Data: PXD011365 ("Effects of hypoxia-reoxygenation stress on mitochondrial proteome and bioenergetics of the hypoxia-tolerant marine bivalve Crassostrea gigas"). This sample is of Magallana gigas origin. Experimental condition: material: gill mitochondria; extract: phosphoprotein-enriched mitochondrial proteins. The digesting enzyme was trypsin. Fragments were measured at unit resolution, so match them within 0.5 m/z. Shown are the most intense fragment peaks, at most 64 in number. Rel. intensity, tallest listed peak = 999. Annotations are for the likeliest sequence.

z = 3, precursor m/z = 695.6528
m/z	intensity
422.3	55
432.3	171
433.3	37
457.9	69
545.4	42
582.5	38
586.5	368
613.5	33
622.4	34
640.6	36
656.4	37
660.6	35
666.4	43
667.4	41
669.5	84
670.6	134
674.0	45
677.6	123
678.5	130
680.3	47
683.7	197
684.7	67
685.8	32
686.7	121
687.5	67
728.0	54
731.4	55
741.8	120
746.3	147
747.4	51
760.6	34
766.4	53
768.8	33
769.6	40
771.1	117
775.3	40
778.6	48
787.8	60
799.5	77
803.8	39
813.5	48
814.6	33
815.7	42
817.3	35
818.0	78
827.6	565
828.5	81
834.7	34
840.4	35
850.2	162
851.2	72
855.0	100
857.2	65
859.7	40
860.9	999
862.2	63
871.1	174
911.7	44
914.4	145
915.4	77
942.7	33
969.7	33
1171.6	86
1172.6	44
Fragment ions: b14++ at 827.6; y10++ at 586.5; b15++ at 871.1; y4 at 432.3; b6 at 746.3; b8 at 914.4; y12++ at 670.6; b12++ at 677.6; b13++ at 771.1; y10 at 1171.6; b8 M+1 at 915.4; y6 at 731.4; b6 M+1 at 747.4; y10 M+1 at 1172.6; y5 at 545.4; y4 M+1 at 433.3
Proposed peptide: C[Carbamidomethyl]MFSGYPAPDVEWISPTK - low, 55%; C[Carbamidomethyl]M[Oxidation]FSGFPAPDVEWISPTK - very low, 35%
Precursor neutral mass: 2083.937 Da